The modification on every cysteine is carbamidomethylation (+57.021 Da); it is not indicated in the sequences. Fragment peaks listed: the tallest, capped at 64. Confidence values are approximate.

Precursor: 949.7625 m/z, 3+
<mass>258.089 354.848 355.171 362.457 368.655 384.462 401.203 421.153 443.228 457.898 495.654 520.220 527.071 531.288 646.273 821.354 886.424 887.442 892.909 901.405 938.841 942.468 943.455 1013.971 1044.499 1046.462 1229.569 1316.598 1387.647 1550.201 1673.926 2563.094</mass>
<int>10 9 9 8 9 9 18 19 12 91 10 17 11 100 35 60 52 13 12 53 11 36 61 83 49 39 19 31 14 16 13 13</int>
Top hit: VTEAPCYPGAPSTEASGQTGPQ(deam)EPTSAR
Assignment confidence: fairly confident, 90%
Mods: deamidation on Q22
Formula: C118H183N33O47S
Calculated monoisotopic mass: 2846.2665 Da
Cleavages seen: 10 of 27
From protein: Alpha-taxilin (TXLNA, P40222)
Protein positions: 518-545
Species: Homo sapiens
Neutral mass: 2846.266 Da
Residues the ladder does not order: V1-A4, P5-Y7, P8-A10, P11-E14, G17-Q18, P21-E23, P24-R28
Identified fragments:
  258.089 internal-PC
  401.203 b4
  421.153 internal-PCY
  531.288 y5
  821.354 b7
  886.424 y8
  892.909 y18-NH3++
  901.405 y18++
  943.455 y9
  1013.971 y21++
  1044.499 y10
  1046.462 b10
  1229.569 y12
  1316.598 y13
  1387.647 y14

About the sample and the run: Origin (species): Homo sapiens. Sample details: strain: U2OS; material: whole cell lysate; method: SILAC (light vs heavy arginine), Q Exactive Top10 DDA. Proteins were proteolysed with trypsin. Ion dissociation was performed by HCD.